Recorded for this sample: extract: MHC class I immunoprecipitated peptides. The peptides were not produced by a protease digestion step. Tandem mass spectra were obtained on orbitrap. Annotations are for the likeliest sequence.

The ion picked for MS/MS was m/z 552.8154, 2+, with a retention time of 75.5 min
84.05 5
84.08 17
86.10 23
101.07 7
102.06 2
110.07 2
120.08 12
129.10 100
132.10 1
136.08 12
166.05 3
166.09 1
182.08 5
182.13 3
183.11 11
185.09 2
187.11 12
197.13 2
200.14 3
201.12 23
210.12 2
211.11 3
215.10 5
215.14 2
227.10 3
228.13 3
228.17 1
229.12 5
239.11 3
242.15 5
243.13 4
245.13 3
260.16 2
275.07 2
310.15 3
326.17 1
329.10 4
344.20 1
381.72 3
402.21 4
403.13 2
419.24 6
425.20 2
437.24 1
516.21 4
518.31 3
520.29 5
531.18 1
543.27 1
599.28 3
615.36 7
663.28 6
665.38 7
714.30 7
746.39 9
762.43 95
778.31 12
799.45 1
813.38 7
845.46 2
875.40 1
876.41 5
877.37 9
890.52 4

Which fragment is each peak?
imm. K-NH3 84.08
imm. F 120.08
y1 166.09
a2 187.11
b2 215.10
b3-NH3 326.17
int. PFV 344.20
y6++ 381.72
y3-NH3 402.21
y3 419.24
y4 518.31
y5 665.38
y6 762.43
y7 890.52

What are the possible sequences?
DVKPFVPRF - almost certain, 99%